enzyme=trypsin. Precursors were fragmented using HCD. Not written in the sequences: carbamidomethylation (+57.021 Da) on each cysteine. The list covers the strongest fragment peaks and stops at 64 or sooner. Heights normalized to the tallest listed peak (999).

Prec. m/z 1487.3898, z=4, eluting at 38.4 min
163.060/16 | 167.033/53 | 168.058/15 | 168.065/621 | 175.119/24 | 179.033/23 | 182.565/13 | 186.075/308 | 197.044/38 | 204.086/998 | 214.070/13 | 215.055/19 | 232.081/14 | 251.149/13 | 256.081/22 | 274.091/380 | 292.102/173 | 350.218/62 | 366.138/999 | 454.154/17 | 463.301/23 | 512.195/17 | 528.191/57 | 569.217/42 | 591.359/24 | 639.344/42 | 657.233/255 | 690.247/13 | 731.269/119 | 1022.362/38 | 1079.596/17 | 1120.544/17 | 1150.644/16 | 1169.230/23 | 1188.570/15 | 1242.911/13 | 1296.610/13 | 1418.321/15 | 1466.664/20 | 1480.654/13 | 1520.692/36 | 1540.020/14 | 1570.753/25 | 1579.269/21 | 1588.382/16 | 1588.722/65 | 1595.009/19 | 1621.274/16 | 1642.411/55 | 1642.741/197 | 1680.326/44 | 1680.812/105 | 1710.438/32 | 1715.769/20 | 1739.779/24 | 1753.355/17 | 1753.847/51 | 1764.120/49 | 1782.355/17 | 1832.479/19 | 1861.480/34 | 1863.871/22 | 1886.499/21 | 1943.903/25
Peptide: VIHLQFNNIASITDDTFCKAN(+2790.00)DTSYIR 90%
Elemental formula: C245H389N45O122S; Theoretical neutral mass: 5945.5339 Da; Precursor mass error: -0.6 ppm; Explained intensity: 73%; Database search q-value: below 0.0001; Residues the ladder does not order: V1-H3, F6-I9, A10-D22, T23-I26
Assignments: 168.065 -> HexNAc-2H2O oxonium, 175.119 -> y1, 186.075 -> HexNAc-H2O oxonium, 204.086 -> HexNAc oxonium, 251.149 -> int. IH, 274.091 -> NeuAc-H2O oxonium, 292.102 -> NeuAc oxonium, 350.218 -> b3, 366.138 -> HexHexNAc oxonium, 463.301 -> b4, 512.195 -> HexHexNAcFuc oxonium, 528.191 -> Hex2HexNAc oxonium, 591.359 -> b5, 639.344 -> y5, 657.233 -> HexHexNAcNeuAc oxonium, 1079.596 -> b9, 1120.544 -> Y1+++, 1169.230 -> Y1+Fuc+++, 1943.903 -> Y4++